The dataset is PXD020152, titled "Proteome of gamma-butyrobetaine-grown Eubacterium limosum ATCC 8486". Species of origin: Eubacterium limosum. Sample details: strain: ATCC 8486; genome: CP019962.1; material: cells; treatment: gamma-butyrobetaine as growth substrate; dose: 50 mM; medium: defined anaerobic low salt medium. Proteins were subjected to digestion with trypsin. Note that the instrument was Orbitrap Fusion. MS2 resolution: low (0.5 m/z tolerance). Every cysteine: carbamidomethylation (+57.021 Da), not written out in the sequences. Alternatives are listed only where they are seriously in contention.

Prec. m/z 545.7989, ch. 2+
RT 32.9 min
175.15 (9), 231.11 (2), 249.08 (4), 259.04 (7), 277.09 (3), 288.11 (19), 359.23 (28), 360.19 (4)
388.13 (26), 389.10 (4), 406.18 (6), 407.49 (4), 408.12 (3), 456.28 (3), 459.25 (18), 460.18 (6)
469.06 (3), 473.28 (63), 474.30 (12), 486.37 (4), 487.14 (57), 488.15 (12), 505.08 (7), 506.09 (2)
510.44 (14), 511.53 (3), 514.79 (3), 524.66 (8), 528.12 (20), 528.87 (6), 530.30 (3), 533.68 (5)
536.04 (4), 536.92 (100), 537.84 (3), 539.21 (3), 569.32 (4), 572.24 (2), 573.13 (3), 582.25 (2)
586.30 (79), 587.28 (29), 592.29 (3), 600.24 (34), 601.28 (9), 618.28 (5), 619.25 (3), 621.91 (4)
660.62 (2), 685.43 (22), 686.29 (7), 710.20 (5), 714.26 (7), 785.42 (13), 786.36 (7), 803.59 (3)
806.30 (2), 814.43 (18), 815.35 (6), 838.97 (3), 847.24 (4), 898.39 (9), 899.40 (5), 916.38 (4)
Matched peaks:
- y1 +R, 175.15
- y2 +L, 288.11
- y3 +A, 359.23
- y4 +N, 473.28
- y5 +L, 586.30
- y6 +V, 685.43
- y7 +E, 814.43
- b2 +EF, 277.09
- b3 +E, 406.18
- b5 +VL, 618.28
- b8 +NAL, 916.38
- y4-NH3, 456.28
- y5-NH3, 569.32
- b2-H2O, 259.04
- b3-H2O, 388.13
- b4-H2O, 487.14
- b5-H2O, 600.24
- b6-H2O, 714.26
- b7-H2O, 785.42
- b8-H2O, 898.39
- a2, 249.08
- parent-H2O^2, 536.92
- y3 M+1, 360.19
- b3-H2O M+1, 389.10
- y4 M+1, 474.30
- b4-H2O M+1, 488.15
- y5 M+1, 587.28
- b5-H2O M+1, 601.28
- y6 M+1, 686.29
- y7 M+1, 815.35
Ranked matches:
  EFEVLNALR (very high)
Mods: none; Elemental formula: C49H79N13O15; Precursor error: +1.3 ppm; Intensity explained: 78%; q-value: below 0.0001; Precursor neutral mass: 1089.583 Da